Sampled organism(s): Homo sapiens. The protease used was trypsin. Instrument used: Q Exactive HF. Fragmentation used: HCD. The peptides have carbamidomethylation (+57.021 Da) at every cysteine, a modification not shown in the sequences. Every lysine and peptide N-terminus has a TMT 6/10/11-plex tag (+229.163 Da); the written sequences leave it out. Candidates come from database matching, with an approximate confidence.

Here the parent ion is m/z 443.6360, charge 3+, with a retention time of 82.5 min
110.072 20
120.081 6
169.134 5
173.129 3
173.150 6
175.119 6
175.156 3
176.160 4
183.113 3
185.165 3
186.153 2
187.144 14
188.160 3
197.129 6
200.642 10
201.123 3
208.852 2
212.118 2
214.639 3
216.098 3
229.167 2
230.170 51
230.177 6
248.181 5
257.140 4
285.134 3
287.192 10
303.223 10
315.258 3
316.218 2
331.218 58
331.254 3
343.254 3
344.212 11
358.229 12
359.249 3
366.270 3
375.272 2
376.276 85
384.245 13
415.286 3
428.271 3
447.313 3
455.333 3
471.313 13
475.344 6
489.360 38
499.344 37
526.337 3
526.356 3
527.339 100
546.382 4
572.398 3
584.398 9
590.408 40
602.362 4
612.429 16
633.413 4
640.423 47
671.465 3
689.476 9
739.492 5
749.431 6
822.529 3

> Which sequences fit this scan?
#1 TPVIVTLK - confident

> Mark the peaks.
169.134  int PV-CO
173.129  int VT-CO
183.113  int VT-H2O
197.129  int PV
201.123  int VT
230.170  whole tag
287.192  y3-NH3^2+
303.223  a1
331.218  b1
359.249  y1-NH3
376.276  y1
428.271  b2
489.360  y2
499.344  a3
527.339  b3
572.398  y3-H2O
590.408  y3
612.429  a4
640.423  b4
671.465  y4-H2O
689.476  y4
739.492  b5
822.529  b6-H2O

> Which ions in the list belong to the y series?
y1, y2, y3 and y4.

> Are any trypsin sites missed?
There are none.

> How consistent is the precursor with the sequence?
The calculated m/z comes out at 443.6354, for an error of +1.3 ppm.